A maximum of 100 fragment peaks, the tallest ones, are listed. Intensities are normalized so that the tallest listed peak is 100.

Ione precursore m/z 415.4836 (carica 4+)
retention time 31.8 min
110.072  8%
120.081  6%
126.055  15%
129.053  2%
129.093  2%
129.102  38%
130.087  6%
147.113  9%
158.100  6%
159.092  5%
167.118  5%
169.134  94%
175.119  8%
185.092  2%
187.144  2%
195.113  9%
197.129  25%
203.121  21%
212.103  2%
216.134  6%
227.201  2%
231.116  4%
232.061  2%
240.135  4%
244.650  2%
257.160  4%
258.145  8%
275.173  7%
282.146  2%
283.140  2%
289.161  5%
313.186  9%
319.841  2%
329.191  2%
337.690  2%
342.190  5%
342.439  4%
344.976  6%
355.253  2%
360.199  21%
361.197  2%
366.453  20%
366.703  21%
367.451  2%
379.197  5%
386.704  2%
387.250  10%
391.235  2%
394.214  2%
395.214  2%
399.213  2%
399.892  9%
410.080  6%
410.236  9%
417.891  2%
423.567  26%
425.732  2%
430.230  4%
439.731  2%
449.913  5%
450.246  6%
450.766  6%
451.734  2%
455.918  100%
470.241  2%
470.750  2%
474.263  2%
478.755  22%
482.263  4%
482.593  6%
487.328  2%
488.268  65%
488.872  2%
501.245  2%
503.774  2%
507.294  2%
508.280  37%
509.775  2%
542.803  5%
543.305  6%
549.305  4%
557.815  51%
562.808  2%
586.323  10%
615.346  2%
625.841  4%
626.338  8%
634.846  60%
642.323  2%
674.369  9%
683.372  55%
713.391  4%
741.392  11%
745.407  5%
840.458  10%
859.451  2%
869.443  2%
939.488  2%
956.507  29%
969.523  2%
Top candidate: PVPPPSKPNAWKANR
Conf.: very strong
Modified residues: none
Molecular formula: C76H119N23O19
Monoisotopic mass: 1657.9053 Da
Cleavages seen: 12 of 14
Taxon: Homo sapiens
Order not shown by the fragments: P1-V2, P5-S6
Annotation: y12³⁺ (455.918), a2 (169.134), y13³⁺ (488.268), y11²⁺ (634.846), y12²⁺ (683.372), y8 (956.507), y11³⁺ (423.567), b2 (197.129), y8²⁺ (478.755), y3 (360.199), y13⁴⁺ iso1 (366.703), y13⁴⁺ (366.453), b11²⁺ (586.323), y5 (674.369), PP internal (195.113), PSK internal (313.186), y1 (175.119), y11-NH3²⁺ (626.338), SK internal (216.134), y9²⁺ iso1 (543.305), PP-CO internal (167.118), W immonium (159.092), y9²⁺ (542.803), PPPS internal (379.197), y6 (745.407), y3-H2O (342.190), y2 (289.161), y7²⁺ (430.230), y11-H2O²⁺ (625.841), b4 (391.235), PN internal (212.103), y7 (859.451), PPPSK internal (507.294), PNA internal (283.140), y5²⁺ (337.690), PS internal (185.092), PPS internal (282.146), y8-NH3²⁺ (470.241), y8-NH3 (939.488), y4²⁺ (244.650)

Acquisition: Sample source (organism): Homo sapiens. Proteins were cut into peptides with trypsin. Spectra were acquired by HCD fragmentation.